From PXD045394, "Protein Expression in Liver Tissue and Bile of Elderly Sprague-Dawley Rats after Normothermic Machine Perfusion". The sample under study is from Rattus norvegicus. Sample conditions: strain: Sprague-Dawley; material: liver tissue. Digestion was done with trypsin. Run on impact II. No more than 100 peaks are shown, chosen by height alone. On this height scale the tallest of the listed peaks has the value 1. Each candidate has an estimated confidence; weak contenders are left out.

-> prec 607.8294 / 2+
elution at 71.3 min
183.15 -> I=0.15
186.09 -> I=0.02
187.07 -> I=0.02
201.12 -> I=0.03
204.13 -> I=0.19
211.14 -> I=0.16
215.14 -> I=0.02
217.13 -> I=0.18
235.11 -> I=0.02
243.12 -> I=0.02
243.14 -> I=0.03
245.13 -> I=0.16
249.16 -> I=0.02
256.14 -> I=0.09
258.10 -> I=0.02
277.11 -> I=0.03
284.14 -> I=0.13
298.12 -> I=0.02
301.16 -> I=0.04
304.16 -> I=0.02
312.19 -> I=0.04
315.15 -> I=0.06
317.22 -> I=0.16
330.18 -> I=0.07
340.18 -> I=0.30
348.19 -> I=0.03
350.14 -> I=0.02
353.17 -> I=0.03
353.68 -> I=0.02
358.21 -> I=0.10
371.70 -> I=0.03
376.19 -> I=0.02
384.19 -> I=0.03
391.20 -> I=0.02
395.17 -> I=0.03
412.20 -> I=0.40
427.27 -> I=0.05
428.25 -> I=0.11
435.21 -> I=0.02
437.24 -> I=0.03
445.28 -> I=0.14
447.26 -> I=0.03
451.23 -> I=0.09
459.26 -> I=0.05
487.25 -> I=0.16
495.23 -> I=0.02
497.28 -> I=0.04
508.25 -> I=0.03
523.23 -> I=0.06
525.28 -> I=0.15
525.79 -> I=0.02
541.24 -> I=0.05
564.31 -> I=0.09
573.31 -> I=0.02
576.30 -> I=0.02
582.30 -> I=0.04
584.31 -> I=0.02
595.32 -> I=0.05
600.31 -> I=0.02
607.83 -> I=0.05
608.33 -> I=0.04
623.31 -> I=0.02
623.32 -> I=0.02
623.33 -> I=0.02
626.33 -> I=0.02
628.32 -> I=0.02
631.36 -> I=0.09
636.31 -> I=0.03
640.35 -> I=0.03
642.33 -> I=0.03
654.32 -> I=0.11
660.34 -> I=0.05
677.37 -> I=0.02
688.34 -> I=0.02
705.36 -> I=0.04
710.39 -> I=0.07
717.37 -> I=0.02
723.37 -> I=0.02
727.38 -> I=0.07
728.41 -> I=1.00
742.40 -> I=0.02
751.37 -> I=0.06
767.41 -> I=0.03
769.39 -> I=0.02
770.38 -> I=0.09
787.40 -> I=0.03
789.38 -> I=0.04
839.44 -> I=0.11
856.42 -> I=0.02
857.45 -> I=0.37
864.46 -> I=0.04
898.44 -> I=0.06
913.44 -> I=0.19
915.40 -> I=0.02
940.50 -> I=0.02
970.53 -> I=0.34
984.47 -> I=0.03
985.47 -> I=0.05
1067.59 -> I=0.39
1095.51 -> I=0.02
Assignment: FPLEPWQIGK
Match confidence: 99%
Other candidates: none close
Modifications: none | Formula: C60H87N13O14 | Theoretical neutral mass: 1213.6495 Da | Error: -4.4 ppm | Neutral mass: 1213.644 Da | Termini: one end was not made by the enzyme
Fragment assignments:
m/z 183.15: int. PL-CO
m/z 204.13: y2
m/z 211.14: int. PL
m/z 217.13: a2
m/z 243.14: int. LE
m/z 245.13: b2
m/z 256.14: int. PW-CO
m/z 284.14: int. PW
m/z 315.15: int. WQ
m/z 317.22: y3
m/z 340.18: int. PLE
m/z 358.21: b3
m/z 412.20: int. PWQ
m/z 428.25: y4-NH3
m/z 437.24: int. PLEP
m/z 445.28: y4
m/z 459.26: a4
m/z 487.25: b4
m/z 525.28: int. PWQI
m/z 541.24: int. EPWQ
m/z 582.30: int. PWQIG
m/z 584.31: b5
m/z 607.83: precursor(2+)
m/z 608.33: precursor(2+) isotope
m/z 623.32: int. PLEPW
m/z 631.36: y5
m/z 728.41: y6
m/z 751.37: int. PLEPWQ
m/z 770.38: b6
m/z 839.44: y7-H2O
m/z 857.45: y7
m/z 898.44: b7
m/z 970.53: y8
m/z 1067.59: y9